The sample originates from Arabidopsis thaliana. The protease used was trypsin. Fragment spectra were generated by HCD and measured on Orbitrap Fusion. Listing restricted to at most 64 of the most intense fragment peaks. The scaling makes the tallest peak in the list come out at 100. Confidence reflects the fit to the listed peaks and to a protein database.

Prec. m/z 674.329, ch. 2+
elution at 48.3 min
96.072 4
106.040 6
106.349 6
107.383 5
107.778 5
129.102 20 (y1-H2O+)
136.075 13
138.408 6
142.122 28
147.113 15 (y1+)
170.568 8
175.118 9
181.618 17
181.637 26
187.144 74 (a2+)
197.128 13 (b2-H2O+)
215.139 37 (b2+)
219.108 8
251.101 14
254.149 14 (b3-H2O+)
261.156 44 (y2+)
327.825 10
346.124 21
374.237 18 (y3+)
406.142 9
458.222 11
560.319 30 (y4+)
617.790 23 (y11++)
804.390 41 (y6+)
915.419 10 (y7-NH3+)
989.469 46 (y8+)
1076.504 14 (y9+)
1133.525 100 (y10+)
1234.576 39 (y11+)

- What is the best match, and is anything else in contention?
  1. ITGSGQEDWLNK	99%

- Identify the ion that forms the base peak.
  mz=1133.525; ion=y10+; description=the last 10 residues (GSGQEDWLNK), charge 1+